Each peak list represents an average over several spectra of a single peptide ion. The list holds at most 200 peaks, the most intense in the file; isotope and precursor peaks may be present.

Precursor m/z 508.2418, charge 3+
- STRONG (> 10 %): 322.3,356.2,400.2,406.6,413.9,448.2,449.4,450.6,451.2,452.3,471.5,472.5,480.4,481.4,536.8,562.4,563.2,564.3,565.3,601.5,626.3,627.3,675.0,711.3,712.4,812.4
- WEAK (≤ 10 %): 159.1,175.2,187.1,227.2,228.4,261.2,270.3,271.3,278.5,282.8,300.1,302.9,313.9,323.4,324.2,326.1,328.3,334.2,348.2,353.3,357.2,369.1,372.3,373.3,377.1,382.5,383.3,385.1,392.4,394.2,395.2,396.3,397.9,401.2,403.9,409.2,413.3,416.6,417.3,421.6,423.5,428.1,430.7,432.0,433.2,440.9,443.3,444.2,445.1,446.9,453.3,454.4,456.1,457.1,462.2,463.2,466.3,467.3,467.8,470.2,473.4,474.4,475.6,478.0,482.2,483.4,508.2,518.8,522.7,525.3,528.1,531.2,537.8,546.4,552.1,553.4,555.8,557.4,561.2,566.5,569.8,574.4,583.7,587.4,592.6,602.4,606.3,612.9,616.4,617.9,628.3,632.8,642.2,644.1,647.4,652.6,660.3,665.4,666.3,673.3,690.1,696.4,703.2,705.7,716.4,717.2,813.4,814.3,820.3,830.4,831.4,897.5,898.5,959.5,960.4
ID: RNEPEWM(ox)LEFR (99%)
Molecular formula: C67H99N19O20S; Calculated mass: 1521.7034 Da; Explained intensity: 57%; Bond coverage: 7 of 10; From protein: Iron-sulfur cluster assembly protein SufB (sufB, P77522); Residues: 50-60; Stretches of unproven order: R1-E3, P4-E5
Assignments:
  159.1 immonium W
  175.2 y1
  322.3 y2
  356.2 y5^2+
  400.2 b3
  401.2 b3 13C
  406.6 b6^2+
  449.4 y6^2+
  451.2 y3
  452.3 y3 13C
  471.5 b7-H2O^2+
  480.4 b7^2+
  536.8 b8^2+
  562.4 y8^2+
  564.3 y4
  565.3 y4 13C
  601.5 b9^2+
  626.3 b5
  627.3 b5 13C
  675.0 b10^2+ or y10-H2O^2+
  711.3 y5
  712.4 y5 13C
  812.4 b6
  813.4 b6 13C
  897.5 y6
  898.5 y6 13C
  959.5 b7
  960.4 b7 13C

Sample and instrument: The sample comes from Escherichia coli. Peptides were fragmented with CID. Fragment tolerance: 0.5 m/z.